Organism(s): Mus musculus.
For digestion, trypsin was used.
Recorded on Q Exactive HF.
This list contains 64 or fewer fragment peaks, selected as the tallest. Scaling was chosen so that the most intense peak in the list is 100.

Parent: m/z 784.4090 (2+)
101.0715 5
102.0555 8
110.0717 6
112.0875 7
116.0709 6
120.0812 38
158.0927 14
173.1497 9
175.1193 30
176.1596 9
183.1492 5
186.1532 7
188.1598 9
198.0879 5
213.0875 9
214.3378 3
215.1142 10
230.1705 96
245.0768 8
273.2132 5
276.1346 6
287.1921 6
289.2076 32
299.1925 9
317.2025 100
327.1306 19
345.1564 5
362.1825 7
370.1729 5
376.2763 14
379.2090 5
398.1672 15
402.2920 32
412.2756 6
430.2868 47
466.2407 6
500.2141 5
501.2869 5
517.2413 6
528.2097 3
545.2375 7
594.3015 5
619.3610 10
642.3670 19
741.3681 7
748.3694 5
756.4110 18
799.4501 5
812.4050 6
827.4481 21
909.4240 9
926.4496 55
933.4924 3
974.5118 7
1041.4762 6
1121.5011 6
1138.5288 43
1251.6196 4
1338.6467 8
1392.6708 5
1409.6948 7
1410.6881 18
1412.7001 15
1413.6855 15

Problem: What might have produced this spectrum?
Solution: (+229.16)-SIPDNAFQSFGR (99%)

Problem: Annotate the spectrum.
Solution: {"y1 +R": 175.1193, "y3 +FG": 379.2090, "y4 +S": 466.2407, "y5 +Q": 594.3015, "y6 +F": 741.3681, "y7 +A": 812.4050, "y8 +N": 926.4496, "y9 +D": 1041.4762, "y10 +P": 1138.5288, "y11 +I": 1251.6196, "b1 +(+229.16)-S": 317.2025, "b2 +I": 430.2868, "b4 +PD": 642.3670, "b5 +N": 756.4110, "b6 +A": 827.4481, "b7 +F": 974.5118, "y1-NH3": 158.0927, "y2-NH3": 215.1142, "y3-NH3": 362.1825, "y8-NH3": 909.4240, "y10-NH3": 1121.5011, "b2-H2O": 412.2756, "a1": 289.2076, "a2": 402.2920, "a6": 799.4501, "int(PD)": 213.0875, "int(FQ)": 276.1346, "int(PDN)": 327.1306, "int(PDNA)": 398.1672, "int(PDNAF)": 545.2375, "Imm-Q": 101.0715, "Imm-R-NH3": 112.0875, "Imm-F": 120.0812, "tag ion": 230.1705}

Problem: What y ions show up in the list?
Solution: y1, y3, y4, y5, y6, y7, y8, y9, y10 and y11.

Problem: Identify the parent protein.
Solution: Chondroadherin (Chad, O55226), residues 232 to 243.

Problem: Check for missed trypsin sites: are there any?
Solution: There are none.

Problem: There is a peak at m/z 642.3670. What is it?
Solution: That's b4 at m/z 642.3670, in other words the first 4 residues (SIPD), charge 1+.